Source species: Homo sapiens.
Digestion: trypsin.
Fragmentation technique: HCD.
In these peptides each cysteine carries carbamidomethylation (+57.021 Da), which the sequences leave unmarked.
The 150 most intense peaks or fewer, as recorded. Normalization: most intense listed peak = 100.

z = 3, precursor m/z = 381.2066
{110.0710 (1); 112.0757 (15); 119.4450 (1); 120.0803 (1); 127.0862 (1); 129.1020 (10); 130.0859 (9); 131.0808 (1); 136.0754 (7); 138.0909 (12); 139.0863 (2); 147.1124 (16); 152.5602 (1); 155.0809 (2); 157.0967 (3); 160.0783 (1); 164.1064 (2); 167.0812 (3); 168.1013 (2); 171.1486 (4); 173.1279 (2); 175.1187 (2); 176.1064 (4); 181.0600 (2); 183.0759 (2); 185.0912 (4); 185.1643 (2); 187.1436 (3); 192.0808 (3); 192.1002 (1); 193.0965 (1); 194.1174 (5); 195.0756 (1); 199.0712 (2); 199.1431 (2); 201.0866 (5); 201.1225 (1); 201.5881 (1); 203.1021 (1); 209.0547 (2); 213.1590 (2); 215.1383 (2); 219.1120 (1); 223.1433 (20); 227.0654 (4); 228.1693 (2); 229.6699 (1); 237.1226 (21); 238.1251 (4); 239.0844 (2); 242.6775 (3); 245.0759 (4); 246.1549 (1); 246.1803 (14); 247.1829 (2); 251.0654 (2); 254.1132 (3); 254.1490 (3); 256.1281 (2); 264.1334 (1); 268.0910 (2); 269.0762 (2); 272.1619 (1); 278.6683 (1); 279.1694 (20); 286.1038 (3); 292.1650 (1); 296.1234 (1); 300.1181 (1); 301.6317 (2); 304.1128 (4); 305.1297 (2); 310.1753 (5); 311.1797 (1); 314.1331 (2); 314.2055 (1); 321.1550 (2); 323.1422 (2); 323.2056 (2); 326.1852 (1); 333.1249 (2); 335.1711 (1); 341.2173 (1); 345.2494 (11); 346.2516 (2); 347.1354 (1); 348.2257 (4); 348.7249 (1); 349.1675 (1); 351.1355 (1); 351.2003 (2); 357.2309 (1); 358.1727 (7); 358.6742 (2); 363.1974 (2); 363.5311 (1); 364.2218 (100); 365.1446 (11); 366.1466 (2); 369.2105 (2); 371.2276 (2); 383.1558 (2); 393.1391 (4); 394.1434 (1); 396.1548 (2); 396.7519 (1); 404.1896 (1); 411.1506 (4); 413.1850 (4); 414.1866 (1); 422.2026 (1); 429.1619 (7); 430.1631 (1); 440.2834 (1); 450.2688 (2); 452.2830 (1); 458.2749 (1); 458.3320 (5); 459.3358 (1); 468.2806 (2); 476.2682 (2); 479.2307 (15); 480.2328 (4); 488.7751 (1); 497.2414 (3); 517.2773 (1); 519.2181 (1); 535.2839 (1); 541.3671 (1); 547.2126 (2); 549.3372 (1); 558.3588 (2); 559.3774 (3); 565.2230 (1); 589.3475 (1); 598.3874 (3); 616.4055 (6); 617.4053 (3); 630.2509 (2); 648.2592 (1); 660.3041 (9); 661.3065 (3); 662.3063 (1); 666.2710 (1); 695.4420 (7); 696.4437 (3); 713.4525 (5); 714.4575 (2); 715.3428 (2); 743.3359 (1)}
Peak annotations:
ion	m/z
y1 +K	147.1124
y2 +V	246.1803
y3 +V	345.2494
y3²⁺	173.1279
y4 +L	458.3320
y4²⁺	229.6699
y5 +T	559.3774
y6 +G	616.4055
y7 +P	713.4525
y7²⁺	357.2309
b2 +ED	245.0759
b4 +SP	429.1619
y1-H2O	129.1020
y1-NH3	130.0859
y2-H2O	228.1693
y5-H2O	541.3671
y6-H2O	598.3874
y7-H2O	695.4420
y7-H2O²⁺	348.2257
y8-H2O²⁺	396.7519
b2-H2O	227.0654
b4-H2O	411.1506
b6-H2O	565.2230
b7-H2O	666.2710
a3	304.1128
internal GTL-H2O	254.1490
internal PGT	256.1281
internal GTL	272.1619
internal DSP	300.1181
internal TLV	314.2055
internal PGTL	369.2105
internal GTLV	371.2276
internal PGTLV	468.2806
y2 iso1	247.1829
y3 iso1	346.2516
y7-H2O²⁺ iso1	348.7249
b4 iso1	430.1631
y4 iso1	459.3358
y6 iso1	617.4053
y7-H2O iso1	696.4437
y7 iso1	714.4575
Call: EDSPPGTLVVK 0.99
Modifications: none
Formula: C50H84N12O18
Theoretical neutral mass: 1140.6027 Da
Intensity explained: 27%
Bond coverage: 8 of 10
From protein: Protocadherin alpha-C2 (PCDHAC2, Q9Y5I4)
Protein's organism: Homo sapiens
Residues the ladder does not order: E1-D2, S3-P4